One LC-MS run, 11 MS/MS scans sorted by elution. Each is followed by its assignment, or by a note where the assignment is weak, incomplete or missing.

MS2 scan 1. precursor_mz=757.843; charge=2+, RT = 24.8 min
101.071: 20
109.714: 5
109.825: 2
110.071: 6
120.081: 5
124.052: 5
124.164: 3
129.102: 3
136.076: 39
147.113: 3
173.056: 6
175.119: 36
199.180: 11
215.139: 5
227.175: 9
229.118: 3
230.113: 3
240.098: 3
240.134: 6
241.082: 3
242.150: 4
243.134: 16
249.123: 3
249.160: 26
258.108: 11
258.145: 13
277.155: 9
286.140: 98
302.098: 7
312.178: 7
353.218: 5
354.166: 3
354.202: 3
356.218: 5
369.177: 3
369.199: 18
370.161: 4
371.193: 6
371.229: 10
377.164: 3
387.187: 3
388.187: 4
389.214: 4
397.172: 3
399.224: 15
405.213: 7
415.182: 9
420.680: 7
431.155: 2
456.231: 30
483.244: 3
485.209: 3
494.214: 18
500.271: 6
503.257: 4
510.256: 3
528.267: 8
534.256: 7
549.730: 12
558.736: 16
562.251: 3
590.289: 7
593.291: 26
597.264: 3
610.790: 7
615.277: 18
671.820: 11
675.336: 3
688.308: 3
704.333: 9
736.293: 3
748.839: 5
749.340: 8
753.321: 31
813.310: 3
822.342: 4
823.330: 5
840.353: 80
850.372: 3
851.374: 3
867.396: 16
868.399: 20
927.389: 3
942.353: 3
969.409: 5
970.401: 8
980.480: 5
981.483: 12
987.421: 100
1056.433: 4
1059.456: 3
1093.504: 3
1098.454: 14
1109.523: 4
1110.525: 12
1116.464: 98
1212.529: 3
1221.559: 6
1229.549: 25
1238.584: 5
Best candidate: GDLLEFSC(+57.02)HSGHR
Confidence: confident, 99%
Mods: carbamidomethylation on C8
Peak annotations: y1+ (175.119) | y2+ (312.178) | y3+ (369.199) | y4+ (456.231) | y5+ (593.291) | y6+ (753.321) | y6++ (377.164) | y7+ (840.353) | y7++ (420.680) | y8+ (987.421) | y8++ (494.214) | y9+ (1116.464) | y9++ (558.736) | y10+ (1229.549) | y10++ (615.277) | y11++ (671.820) | b2+ (173.056) | b3+ (286.140) | b4+ (399.224) | b5+ (528.267) | b6+ (675.336) | b9+ (1059.456) | y6-NH3+ (736.293) | y7-H2O+ (822.342) | y7-NH3+ (823.330) | y8-H2O+ (969.409) | y8-NH3+ (970.401) | y8-H2O++ (485.209) | y9-H2O+ (1098.454) | y9-H2O++ (549.730) | y10-NH3+ (1212.529) | b5-H2O+ (510.256) | a3+ (258.145) | a4+ (371.229) | a5+ (500.271) | prec-H2O++ (748.839) | int LL-CO (199.180) | int LE-CO (215.139) | int LL (227.175) | int DL (229.118) | int LE (243.134) | int LLE (356.218) | Imm-H (110.071) | Imm-F (120.081) | prec-H2O++ isotope (749.340)

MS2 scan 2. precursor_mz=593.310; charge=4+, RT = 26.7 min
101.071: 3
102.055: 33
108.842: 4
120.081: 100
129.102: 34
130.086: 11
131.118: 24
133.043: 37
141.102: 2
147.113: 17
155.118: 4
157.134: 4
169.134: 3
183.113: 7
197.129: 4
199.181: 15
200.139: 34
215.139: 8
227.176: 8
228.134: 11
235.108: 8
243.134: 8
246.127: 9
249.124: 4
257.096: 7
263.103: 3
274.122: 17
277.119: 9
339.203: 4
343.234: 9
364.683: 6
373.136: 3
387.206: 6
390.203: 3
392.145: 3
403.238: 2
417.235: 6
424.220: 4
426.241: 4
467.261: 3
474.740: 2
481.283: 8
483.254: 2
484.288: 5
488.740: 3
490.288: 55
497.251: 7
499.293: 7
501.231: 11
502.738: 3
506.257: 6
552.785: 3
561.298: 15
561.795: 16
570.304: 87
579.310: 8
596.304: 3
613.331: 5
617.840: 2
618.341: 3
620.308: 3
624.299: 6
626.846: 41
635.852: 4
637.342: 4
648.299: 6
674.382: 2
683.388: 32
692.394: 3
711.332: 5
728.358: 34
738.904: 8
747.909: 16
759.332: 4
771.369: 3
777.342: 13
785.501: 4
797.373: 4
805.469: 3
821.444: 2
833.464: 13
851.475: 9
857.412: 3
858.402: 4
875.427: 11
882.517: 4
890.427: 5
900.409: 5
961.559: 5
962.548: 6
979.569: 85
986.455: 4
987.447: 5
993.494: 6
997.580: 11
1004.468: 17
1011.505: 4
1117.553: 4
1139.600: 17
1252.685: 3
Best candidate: no peptide assigned

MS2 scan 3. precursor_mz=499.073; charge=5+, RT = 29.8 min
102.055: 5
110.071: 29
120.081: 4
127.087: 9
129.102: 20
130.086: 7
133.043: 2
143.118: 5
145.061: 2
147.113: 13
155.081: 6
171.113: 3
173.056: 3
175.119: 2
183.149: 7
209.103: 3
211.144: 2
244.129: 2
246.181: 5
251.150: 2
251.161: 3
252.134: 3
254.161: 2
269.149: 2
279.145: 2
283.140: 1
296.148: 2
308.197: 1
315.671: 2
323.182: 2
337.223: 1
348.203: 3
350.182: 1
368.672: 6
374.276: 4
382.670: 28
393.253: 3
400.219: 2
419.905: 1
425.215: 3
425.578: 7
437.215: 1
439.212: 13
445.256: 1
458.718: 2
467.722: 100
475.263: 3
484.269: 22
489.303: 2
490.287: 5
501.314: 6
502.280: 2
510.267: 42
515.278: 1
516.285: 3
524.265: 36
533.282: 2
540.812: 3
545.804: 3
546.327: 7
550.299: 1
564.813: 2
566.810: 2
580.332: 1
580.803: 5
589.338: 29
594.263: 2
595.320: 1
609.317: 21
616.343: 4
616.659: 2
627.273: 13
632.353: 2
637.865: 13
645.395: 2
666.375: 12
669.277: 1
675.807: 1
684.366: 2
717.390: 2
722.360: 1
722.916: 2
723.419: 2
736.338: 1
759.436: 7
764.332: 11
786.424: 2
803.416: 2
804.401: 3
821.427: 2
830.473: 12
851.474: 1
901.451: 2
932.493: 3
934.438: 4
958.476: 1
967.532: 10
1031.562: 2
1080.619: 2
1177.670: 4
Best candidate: (+26.02)-RAEDEHLGILGPPIHANVGDKVK
Confidence: probable, 85%
Mods: an acetaldehyde adduct on the N-terminus
Peak annotations: y1+ (147.113) | y2+ (246.181) | y3+ (374.276) | y4+ (489.303) | y5+ (546.327) | y6+ (645.395) | y7+ (759.436) | y8+ (830.473) | y9+ (967.532) | y9++ (484.269) | y9+++ (323.182) | y10+ (1080.619) | y10++ (540.812) | y11+ (1177.670) | y11++ (589.338) | y12++ (637.865) | y12+++ (425.578) | y13++ (666.375) | y14++ (722.916) | b2+ (254.161) | b5+ (627.273) | b6+ (764.332) | b6++ (382.670) | b7++ (439.212) | b8+ (934.438) | b8++ (467.722) | b9++ (524.265) | b10++ (580.803) | b11++ (609.317) | y1-H2O+ (129.102) | y1-NH3+ (130.086) | y9-H2O++ (475.263) | y11-H2O++ (580.332) | b8-H2O++ (458.718) | a6+ (736.338) | int GP-CO (127.087) | int LG-CO (143.118) | int GD-CO (145.061) | int GP (155.081) | int LG (171.113) | int GD (173.056) | int PI-CO (183.149) | int HA (209.103) | int PI (211.144) | int DK (244.129) | int HL (251.150) | int GPP (252.134) | int PPI (308.197) | int PIH (348.203) | int VGDK (400.219) | int EHLG (437.215) | int PPIH (445.256) | int PIHAN (533.282) | int PIHANV (632.353) | Imm-E (102.055) | Imm-H (110.071) | y14++ isotope (723.419)

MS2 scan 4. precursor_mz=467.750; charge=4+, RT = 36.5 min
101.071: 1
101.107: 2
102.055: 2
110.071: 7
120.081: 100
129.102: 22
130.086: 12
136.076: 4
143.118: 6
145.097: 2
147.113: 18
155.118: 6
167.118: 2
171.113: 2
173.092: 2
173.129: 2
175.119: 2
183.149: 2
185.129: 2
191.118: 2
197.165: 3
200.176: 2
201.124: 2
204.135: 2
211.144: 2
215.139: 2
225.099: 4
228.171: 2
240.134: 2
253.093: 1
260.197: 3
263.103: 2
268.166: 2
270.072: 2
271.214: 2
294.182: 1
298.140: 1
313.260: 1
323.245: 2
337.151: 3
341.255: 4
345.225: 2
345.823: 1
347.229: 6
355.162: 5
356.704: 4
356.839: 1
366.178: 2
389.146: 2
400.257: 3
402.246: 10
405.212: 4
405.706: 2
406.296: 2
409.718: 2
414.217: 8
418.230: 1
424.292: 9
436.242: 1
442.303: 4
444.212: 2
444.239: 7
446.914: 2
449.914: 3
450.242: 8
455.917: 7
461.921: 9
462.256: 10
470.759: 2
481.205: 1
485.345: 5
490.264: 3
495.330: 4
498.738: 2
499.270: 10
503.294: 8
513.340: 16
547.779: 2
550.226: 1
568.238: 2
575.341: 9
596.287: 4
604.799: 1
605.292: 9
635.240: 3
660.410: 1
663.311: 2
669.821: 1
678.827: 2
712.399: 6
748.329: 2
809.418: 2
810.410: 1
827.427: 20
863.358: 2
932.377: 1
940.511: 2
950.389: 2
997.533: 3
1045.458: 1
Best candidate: KVITAFNDGLN(-17.03)HLDSLK
Confidence: possible, 40%
Peak annotations: y1+ (147.113) | y2+ (260.197) | y3+ (347.229) | y4+ (462.256) | y5+ (575.341) | y6+ (712.399) | y6++ (356.704) | y7+ (809.418) | y7++ (405.212) | y9++ (490.264) | y10++ (547.779) | y11++ (604.799) | b2+ (228.171) | b3+ (341.255) | b4+ (442.303) | b5+ (513.340) | b6+ (660.410) | y1-H2O+ (129.102) | y1-NH3+ (130.086) | y11-NH3++ (596.287) | y12-NH3++ (669.821) | b2-NH3+ (211.144) | b3-H2O+ (323.245) | b4-H2O+ (424.292) | b5-H2O+ (495.330) | b8-H2O++ (436.242) | a1+ (101.107) | a2+ (200.176) | a3+ (313.260) | a5+ (485.345) | int GL-CO (143.118) | int TA-CO (145.097) | int GL (171.113) | int TA (173.092) | int SL-CO (173.129) | int SL (201.124) | int IT (215.139) | int HLD (366.178) | Imm-H (110.071) | Imm-F (120.081)

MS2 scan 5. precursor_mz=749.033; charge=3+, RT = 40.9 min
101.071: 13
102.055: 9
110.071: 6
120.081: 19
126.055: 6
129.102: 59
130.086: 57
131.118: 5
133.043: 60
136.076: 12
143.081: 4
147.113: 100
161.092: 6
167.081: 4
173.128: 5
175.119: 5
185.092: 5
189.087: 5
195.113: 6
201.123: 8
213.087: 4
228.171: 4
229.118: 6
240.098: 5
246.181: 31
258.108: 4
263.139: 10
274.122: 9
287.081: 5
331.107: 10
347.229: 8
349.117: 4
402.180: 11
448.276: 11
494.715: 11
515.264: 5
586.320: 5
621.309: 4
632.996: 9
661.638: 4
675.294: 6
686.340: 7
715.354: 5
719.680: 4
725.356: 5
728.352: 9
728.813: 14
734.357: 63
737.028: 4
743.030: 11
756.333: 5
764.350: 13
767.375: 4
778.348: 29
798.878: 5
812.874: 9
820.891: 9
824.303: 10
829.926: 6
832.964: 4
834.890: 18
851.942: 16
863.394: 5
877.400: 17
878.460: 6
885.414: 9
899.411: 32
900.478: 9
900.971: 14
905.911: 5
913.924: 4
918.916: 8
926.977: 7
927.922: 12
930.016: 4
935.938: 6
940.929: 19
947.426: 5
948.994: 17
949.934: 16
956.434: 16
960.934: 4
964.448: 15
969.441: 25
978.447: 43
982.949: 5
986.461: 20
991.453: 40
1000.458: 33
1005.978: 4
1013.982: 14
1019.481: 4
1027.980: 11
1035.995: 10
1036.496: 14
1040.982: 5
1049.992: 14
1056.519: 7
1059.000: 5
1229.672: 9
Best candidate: TSC(+57.02)PPPPQIPNTQVIETTVK, carrying a calcium ion in place of two protons (+37.947 Da) at an undetermined site
Confidence: probable, 90%
Peak annotations: y1+ (147.113) | y2+ (246.181) | y3+ (347.229) | y4+ (448.276) | y6+ (728.352) | y9+ (1056.519) | y15++ (851.942) | y17++ (948.994) | y17+++ (632.996) | y18+++ (686.340) | y19+++ (715.354) | b2+ (189.087) | b3+ (349.117) | y1-H2O+ (129.102) | y1-NH3+ (130.086) | y2-H2O+ (228.171) | b3-H2O+ (331.107) | a2+ (161.092) | prec-H2O+++ (743.030) | Imm-Q (101.071) | Imm-C(cam) (133.043)

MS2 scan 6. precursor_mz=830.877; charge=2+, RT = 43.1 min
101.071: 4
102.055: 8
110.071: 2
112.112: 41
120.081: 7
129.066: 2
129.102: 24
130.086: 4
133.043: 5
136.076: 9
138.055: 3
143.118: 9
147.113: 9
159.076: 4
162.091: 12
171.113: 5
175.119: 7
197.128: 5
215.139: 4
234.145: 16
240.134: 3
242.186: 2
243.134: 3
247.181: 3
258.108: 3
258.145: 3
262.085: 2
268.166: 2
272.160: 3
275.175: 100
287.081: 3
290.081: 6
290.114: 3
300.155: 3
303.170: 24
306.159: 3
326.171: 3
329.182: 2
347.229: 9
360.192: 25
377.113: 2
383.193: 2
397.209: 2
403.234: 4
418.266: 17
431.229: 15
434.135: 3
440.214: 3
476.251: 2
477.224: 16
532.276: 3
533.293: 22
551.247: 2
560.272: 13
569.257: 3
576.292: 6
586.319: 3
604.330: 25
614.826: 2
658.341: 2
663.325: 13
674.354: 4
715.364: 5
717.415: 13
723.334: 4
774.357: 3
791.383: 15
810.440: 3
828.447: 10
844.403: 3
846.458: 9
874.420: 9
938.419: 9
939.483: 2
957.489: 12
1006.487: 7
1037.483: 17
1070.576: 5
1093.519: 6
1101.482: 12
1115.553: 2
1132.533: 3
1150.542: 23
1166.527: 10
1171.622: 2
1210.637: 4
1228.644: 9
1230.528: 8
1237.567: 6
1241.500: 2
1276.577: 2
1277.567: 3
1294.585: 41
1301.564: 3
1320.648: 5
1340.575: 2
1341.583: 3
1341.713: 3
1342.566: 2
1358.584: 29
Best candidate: (+26.02)-YLGAEYM(+15.99)QSVGNMR
Confidence: probable, 90%
Mods: an acetaldehyde adduct on the N-terminus and oxidation on M7
Peak annotations: y1+ (175.119) | y2+ (306.159) | y4+ (477.224) | y5+ (576.292) | y6+ (663.325) | y7+ (791.383) | y8+ (938.419) | y9+ (1101.482) | y9++ (551.247) | y10+ (1230.528) | y11+ (1301.564) | y12+ (1358.584) | b2+ (303.170) | b3+ (360.192) | b4+ (431.229) | b5+ (560.272) | b6+ (723.334) | y7-NH3+ (774.357) | y8-CH4SO+ (874.420) | y9-CH4SO+ (1037.483) | y11-CH4SO+ (1237.567) | y12-CH4SO+ (1294.585) | y12-H2O+ (1340.575) | b10-H2O+ (1166.527) | a1+ (162.091) | a2+ (275.175) | a4+ (403.234) | a5+ (532.276) | int GAE (258.108) | Imm-Q (101.071) | Imm-E (102.055) | Imm-Y (136.076) | y12-H2O+ isotope (1341.583)

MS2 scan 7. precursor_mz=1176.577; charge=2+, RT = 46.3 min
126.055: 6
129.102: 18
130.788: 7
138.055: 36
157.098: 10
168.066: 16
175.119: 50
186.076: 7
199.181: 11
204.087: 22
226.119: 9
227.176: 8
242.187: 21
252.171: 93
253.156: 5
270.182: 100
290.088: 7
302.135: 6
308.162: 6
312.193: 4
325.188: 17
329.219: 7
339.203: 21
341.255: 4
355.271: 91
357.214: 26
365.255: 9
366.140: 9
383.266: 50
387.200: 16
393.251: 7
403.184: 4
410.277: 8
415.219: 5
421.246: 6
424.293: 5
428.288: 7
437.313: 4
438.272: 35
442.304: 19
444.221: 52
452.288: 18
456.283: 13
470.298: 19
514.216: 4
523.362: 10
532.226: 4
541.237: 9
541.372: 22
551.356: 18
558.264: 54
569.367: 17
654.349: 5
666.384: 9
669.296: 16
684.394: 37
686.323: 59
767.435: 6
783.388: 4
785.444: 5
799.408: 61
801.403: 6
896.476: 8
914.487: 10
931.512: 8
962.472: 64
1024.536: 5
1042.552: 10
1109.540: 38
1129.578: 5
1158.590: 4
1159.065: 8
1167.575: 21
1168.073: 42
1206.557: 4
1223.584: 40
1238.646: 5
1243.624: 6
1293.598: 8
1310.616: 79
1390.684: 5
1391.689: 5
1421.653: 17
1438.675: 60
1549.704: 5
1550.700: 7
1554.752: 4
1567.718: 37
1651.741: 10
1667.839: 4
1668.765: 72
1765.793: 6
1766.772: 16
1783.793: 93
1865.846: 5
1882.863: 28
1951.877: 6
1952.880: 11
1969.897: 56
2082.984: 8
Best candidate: (+27.99)-KLISVDTEQSNFYLQNGPDR
Confidence: probable, 90%
Mods: formylation on the N-terminus
Peak annotations: y1+ (175.119) | y3+ (387.200) | y4+ (444.221) | y5+ (558.264) | y6+ (686.323) | y7+ (799.408) | y8+ (962.472) | y9+ (1109.540) | y10+ (1223.584) | y11+ (1310.616) | y12+ (1438.675) | y13+ (1567.718) | y14+ (1668.765) | y15+ (1783.793) | y16+ (1882.863) | y17+ (1969.897) | y18+ (2082.984) | b1+ (157.098) | b2+ (270.182) | b3+ (383.266) | b4+ (470.298) | b5+ (569.367) | b6+ (684.394) | b7+ (785.444) | b8+ (914.487) | b9+ (1042.552) | b10+ (1129.578) | b11+ (1243.624) | b12+ (1390.684) | y5-NH3+ (541.237) | y6-NH3+ (669.296) | y10-NH3+ (1206.557) | y11-NH3+ (1293.598) | y12-NH3+ (1421.653) | y13-H2O+ (1549.704) | y13-NH3+ (1550.700) | y14-NH3+ (1651.741) | y15-H2O+ (1765.793) | y15-NH3+ (1766.772) | y16-NH3+ (1865.846) | y17-H2O+ (1951.877) | y17-NH3+ (1952.880) | b2-H2O+ (252.171) | b2-NH3+ (253.156) | b3-H2O+ (365.255) | b4-H2O+ (452.288) | b5-H2O+ (551.356) | b6-H2O+ (666.384) | b7-H2O+ (767.435) | b8-H2O+ (896.476) | b9-H2O+ (1024.536) | a1+ (129.102) | a2+ (242.187) | a3+ (355.271) | a4+ (442.304) | a5+ (541.372) | prec-H2O++ (1167.575) | prec-NH3++ (1168.073) | int LI-CO (199.181) | int LI (227.176) | int SVD (302.135) | int SVDT (403.184) | int ISVD (415.219) | b12+ isotope (1391.689)

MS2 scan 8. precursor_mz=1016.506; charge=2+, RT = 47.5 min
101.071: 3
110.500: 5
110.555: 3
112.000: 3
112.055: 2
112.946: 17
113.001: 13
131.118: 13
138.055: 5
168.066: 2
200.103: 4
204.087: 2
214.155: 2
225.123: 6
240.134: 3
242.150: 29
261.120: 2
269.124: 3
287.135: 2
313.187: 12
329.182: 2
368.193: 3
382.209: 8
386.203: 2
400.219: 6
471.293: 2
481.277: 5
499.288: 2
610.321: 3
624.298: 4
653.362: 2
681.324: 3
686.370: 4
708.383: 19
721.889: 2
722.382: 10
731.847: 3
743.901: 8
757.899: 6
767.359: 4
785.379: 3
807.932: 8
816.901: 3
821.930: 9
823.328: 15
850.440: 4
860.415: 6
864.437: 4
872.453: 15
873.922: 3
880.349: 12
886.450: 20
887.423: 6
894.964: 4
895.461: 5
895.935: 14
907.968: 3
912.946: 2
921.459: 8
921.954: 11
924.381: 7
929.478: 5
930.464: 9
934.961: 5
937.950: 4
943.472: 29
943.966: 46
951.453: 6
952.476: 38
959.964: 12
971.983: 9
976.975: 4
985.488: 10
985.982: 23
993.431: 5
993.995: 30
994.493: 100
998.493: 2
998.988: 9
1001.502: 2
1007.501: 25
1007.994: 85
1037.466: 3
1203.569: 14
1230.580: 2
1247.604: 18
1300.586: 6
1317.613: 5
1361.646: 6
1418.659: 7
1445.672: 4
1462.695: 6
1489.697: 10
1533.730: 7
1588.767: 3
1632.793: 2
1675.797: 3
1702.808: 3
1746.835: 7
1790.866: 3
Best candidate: IQASVATNPIITPVAQENQ + a calcium ion in place of two protons (+37.947 Da) (site open)
Confidence: probable, 90%
Peak annotations: y2+ (261.120) | y7+ (823.328) | y8+ (924.381) | y9+ (1037.466) | y11+ (1247.604) | y12+ (1361.646) | y13+ (1462.695) | y14+ (1533.730) | y15+ (1632.793) | y17+ (1790.866) | b2+ (242.150) | b3+ (313.187) | b4+ (400.219) | b5+ (499.288) | y11-NH3+ (1230.580) | y13-NH3+ (1445.672) | y16-NH3+ (1702.808) | b2-NH3+ (225.123) | b4-H2O+ (382.209) | b5-H2O+ (481.277) | b7-H2O+ (653.362) | a2+ (214.155) | a5+ (471.293) | prec-H2O++ (1007.501) | prec-NH3++ (1007.994) | int QAS-H2O (269.124) | int QAS (287.135) | int ASVA (329.182) | int QASV (386.203) | Imm-Q (101.071)

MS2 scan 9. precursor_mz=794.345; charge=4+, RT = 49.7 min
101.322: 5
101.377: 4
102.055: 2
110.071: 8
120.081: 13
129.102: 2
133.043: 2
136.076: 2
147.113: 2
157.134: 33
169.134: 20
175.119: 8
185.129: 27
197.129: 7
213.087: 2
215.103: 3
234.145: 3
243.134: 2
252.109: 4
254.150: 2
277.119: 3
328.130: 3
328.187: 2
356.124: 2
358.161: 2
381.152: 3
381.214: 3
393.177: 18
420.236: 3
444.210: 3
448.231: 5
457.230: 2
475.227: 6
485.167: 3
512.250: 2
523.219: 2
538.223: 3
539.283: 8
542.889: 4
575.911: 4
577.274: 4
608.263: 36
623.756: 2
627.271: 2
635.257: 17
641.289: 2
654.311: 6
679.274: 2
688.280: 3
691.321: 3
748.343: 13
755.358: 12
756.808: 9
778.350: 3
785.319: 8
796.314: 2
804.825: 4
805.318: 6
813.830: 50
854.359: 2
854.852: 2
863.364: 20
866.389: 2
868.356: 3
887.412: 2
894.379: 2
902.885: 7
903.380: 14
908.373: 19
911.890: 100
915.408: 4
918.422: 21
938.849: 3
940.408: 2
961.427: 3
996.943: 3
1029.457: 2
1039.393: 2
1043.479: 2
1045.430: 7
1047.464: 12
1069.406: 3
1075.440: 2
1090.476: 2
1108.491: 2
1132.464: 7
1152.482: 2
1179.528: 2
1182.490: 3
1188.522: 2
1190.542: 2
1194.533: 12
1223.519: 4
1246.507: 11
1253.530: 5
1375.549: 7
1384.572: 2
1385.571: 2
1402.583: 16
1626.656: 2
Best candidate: VDLEISPDFLAVPVGGHENSHC(+57.02)IC(+57.02)GNER plus an iron(III) ion in place of three protons (+52.911 Da), site not determined
Confidence: probable, 90%
Peak annotations: y1+ (175.119) | y4+ (475.227) | y5+ (635.257) | y6+ (748.343) | y7+ (908.373) | y8+ (1045.430) | y8++ (523.219) | y9+ (1132.464) | y10+ (1246.507) | y10++ (623.756) | y11+ (1375.549) | y11++ (688.280) | y12++ (756.808) | y13++ (785.319) | y14+ (1626.656) | y14++ (813.830) | y14+++ (542.889) | y15++ (863.364) | y15+++ (575.911) | y16++ (911.890) | y16+++ (608.263) | y17++ (961.427) | y17+++ (641.289) | y18++ (996.943) | b2+ (215.103) | b3+ (328.187) | b4+ (457.230) | b9+ (1069.406) | b10+ (1182.490) | b11+ (1253.530) | y11-H2O++ (679.274) | y14-H2O++ (804.825) | y14-NH3++ (805.318) | y15-H2O++ (854.359) | y15-NH3++ (854.852) | y16-H2O++ (902.885) | y16-NH3++ (903.380) | int LA-CO (157.134) | int VP-CO (169.134) | int LA (185.129) | int VP (197.129) | int LE (243.134) | int GGH (252.109) | int PVG (254.150) | int DLE (358.161) | int HEN (381.152) | int PVGGH (448.231) | int PVGGHE (577.274) | Imm-E (102.055) | Imm-H (110.071) | Imm-F (120.081) | Imm-C(cam) (133.043)

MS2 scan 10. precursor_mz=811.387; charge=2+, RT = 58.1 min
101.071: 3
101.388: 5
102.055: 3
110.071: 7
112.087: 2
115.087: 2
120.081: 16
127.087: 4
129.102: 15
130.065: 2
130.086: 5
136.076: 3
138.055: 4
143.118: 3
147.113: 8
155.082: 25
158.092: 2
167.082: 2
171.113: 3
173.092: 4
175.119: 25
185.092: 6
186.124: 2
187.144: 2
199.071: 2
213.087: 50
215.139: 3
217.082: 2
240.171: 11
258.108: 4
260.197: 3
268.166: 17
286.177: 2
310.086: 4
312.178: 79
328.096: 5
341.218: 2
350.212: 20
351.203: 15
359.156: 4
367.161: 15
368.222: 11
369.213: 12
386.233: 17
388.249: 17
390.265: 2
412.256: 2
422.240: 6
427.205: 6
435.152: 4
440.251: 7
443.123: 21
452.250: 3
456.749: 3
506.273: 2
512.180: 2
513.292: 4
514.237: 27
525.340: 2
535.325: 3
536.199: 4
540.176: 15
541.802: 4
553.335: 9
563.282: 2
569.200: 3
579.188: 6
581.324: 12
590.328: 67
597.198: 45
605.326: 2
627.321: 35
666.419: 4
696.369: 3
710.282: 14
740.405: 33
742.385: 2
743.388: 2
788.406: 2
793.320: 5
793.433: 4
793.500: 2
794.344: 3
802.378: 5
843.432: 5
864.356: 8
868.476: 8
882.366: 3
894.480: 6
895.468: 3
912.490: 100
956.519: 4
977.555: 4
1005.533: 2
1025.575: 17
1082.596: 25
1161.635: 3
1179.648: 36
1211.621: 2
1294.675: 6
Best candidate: C(+39.99)SPDPGLTALLSDHR
Confidence: likely, 75%
Peak annotations: y1+ (175.119) | y2+ (312.178) | y3+ (427.205) | y4+ (514.237) | y5+ (627.321) | y6+ (740.405) | y8+ (912.490) | y8++ (456.749) | y9+ (1025.575) | y9++ (513.292) | y10+ (1082.596) | y10++ (541.802) | y11+ (1179.648) | y11++ (590.328) | y12+ (1294.675) | y13++ (696.369) | b3+ (328.096) | b4+ (443.123) | b5+ (540.176) | b6+ (597.198) | b7+ (710.282) | b9+ (882.366) | y1-NH3+ (158.092) | y7-H2O+ (793.433) | y8-H2O+ (894.480) | y8-NH3+ (895.468) | y11-H2O+ (1161.635) | y11-H2O++ (581.324) | b3-H2O+ (310.086) | b6-H2O+ (579.188) | b8-H2O+ (793.320) | b9-H2O+ (864.356) | a5+ (512.180) | a6+ (569.200) | prec-H2O++ (802.378) | int PG-CO (127.087) | int GL-CO (143.118) | int PG (155.082) | int SP-H2O (167.082) | int GL (171.113) | int TA (173.092) | int SP (185.092) | int LT-CO (187.144) | int PD (213.087) | int LT (215.139) | int PGL (268.166) | int LTA (286.177) | int PDPG (367.161) | int PGLT (369.213) | int PGLTA (440.251) | int PGLTAL (553.335) | Imm-H (110.071) | Imm-R-NH3 (112.087)

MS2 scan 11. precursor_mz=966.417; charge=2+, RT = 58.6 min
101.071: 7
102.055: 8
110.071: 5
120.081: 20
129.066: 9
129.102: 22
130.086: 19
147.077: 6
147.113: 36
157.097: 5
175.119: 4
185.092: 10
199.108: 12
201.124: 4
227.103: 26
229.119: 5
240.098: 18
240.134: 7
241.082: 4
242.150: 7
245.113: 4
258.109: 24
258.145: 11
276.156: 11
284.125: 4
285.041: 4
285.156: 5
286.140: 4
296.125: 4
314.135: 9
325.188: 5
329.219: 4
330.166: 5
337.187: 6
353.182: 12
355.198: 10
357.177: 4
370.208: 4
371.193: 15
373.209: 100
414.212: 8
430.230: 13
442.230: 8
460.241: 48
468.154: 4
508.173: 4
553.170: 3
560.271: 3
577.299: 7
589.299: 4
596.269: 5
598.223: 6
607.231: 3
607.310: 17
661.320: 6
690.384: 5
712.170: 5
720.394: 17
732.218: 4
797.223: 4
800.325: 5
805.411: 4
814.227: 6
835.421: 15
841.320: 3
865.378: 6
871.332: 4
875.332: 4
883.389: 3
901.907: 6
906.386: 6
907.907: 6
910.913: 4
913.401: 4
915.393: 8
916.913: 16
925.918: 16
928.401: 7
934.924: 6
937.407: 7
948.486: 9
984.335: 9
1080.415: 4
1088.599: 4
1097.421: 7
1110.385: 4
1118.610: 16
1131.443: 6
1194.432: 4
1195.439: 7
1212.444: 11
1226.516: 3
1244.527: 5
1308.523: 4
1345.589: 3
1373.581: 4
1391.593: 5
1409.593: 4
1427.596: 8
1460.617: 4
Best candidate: EQLQDM(+15.99)GLIDLFSPEK and an iron(III) ion in place of three protons (+52.911 Da), position not fixed by the fragments
Confidence: probable, 90%
Peak annotations: y1+ (147.113) | y2+ (276.156) | y3+ (373.209) | y4+ (460.241) | y5+ (607.310) | y6+ (720.394) | y7+ (835.421) | y10+ (1118.610) | b2+ (258.109) | b3+ (371.193) | b6+ (814.227) | b8+ (984.335) | b9+ (1097.421) | b10+ (1212.444) | y1-H2O+ (129.102) | y1-NH3+ (130.086) | y2-H2O+ (258.145) | y3-H2O+ (355.198) | y4-H2O+ (442.230) | y5-H2O+ (589.299) | b2-H2O+ (240.098) | b2-NH3+ (241.082) | b3-H2O+ (353.182) | b10-H2O+ (1194.432) | a1+ (102.055) | int SP-CO (157.097) | int SP (185.092) | int PE-CO (199.108) | int ID-CO (201.124) | int PE (227.103) | int ID (229.119) | int QL (242.150) | int SPE-H2O (296.125) | int SPE (314.135) | int QLQ (370.208) | Imm-Q (101.071) | Imm-F (120.081)

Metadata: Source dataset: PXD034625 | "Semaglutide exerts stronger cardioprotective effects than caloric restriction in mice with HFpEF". Derived from Mus musculus. The sample: material: blood plasma. Enzyme used for proteolysis: trypsin. MS/MS fragmentation: HCD.